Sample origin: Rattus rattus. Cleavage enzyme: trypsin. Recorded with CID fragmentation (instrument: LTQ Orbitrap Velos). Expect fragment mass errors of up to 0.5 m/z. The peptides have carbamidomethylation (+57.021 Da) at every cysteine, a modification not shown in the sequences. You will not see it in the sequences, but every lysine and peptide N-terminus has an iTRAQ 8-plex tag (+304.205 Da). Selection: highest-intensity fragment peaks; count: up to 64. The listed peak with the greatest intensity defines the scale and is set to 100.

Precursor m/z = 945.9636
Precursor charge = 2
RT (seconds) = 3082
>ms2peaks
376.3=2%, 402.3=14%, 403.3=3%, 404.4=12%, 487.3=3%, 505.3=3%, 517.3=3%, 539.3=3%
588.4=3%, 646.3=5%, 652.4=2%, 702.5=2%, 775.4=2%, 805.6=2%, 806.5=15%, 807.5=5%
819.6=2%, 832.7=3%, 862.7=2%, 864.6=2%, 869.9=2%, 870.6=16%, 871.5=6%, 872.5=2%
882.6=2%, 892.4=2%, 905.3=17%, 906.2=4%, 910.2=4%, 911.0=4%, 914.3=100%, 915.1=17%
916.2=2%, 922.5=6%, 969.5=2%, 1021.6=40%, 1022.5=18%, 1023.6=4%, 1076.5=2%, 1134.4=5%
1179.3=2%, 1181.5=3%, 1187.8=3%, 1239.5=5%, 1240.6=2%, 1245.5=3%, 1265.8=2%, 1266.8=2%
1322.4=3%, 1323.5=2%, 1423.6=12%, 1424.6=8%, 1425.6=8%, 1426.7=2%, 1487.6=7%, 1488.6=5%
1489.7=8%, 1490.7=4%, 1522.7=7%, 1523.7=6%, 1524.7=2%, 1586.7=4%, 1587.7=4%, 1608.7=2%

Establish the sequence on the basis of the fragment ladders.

The precursor sits at m/z 945.9636 with charge 2+, so the neutral mass is 1889.913 Da.

y ladder, starting at 19.018 for water plus a proton, read from the C-terminus:
y ion 402.3: +383.3 = residues left unassigned
y ion 517.3: +115.0 = D
y ion 646.3: +129.0 = E
y ion 775.4: +129.1 = E
y ion 922.5: +147.1 = F
y ion 1021.6: +99.1 = V
y ion 1239.5: +217.9 = a gap, perhaps A + F, or A + M(+15.99), or M + S
Spacing between the final y ion and MH+: 651.4 = residues left unassigned

b series, N-terminal residue first, counted from a proton (1.007):
b1 404.4: +403.4 = V with the terminal +304.21
b2 505.3: +100.9 = T
b3 652.4: +147.1 = perhaps F, or M(+15.99)
b ion 870.6: +218.2 = a gap, perhaps A + F, or A + M(+15.99), or M + S
b ion 969.5: +98.9 = V
b ion 1489.7: +520.2 = residues left unassigned
Spacing between the final b ion and MH+ minus water: 383.2 = residues left unassigned

Result: VT<147.1><218.2>VFEED<383.3>, incomplete where a mass is shown.

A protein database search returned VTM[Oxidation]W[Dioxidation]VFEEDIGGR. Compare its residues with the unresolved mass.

147.1 Da is M[Oxidation], whose residues add up to 147.035.
218.2 Da is W[Dioxidation], whose residues add up to 218.069.
383.3 Da is IGGR, whose residues add up to 383.228.
Whole peptide: calculated 1889.914 Da, measured 1889.913.

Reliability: 90%
Peak identities: 402.3: y(4), 517.3: y(5), 646.3: y(6), 775.4: y(7), 922.5: y(8), 1021.6: y(9), 1239.5: y(10), 404.4: b(1), 505.3: b(2), 652.4: b(3), 870.6: b(4), 969.5: b(5), 1489.7: b(9), 376.3: a(1), 403.3: y(4) iso1, 871.5: b(4) iso1, 1022.5: y(9) iso1, 1240.6: y(10) iso1, 1490.7: b(9) iso1